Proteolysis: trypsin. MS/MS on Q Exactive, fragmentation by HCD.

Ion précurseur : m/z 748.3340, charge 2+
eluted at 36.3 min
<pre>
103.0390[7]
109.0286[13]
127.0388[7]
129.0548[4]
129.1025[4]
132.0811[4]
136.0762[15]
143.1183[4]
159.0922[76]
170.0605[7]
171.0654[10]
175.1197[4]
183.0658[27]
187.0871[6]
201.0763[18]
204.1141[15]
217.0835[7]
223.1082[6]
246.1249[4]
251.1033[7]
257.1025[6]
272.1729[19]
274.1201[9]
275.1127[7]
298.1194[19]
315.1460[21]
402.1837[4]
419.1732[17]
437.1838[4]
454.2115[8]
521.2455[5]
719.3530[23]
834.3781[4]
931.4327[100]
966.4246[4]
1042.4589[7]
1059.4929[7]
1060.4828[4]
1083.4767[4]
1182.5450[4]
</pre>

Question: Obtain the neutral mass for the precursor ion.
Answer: Multiplying (m/z − 1.00728) by 2 gives a neutral mass of 1494.653 Da.

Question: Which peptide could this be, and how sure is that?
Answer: YSWQPDSC[+57.0215]TVPR - 0.99

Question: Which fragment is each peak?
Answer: 931.4327 is y(8) | 159.0922 is immonium W | 719.3530 is y(6) | 315.1460 is internal-WQ | 272.1729 is y(2) | 419.1732 is b(3)-18 | 136.0762 is immonium Y | 274.1201 is internal-SW | 1059.4929 is y(9) | 1042.4589 is y(9)-17 | 251.1033 is b(2) | 223.1082 is a(2) | 521.2455 is y(9)-18(2+) | 175.1197 is y(1) | 834.3781 is y(7) | 246.1249 is internal-SW-28 | 437.1838 is b(3)

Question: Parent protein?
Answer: Protein trichome birefringence-like 37 (TBL37, O22960, Arabidopsis thaliana), residues 108 to 119.

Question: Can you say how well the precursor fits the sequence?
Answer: The m/z calculates to 748.3354, so the error is -1.8 ppm.

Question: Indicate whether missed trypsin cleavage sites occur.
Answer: Missed sites: 0.

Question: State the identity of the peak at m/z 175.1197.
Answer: You are looking at y(1) at m/z 175.1197, which corresponds to the last residue (R), charge 1+.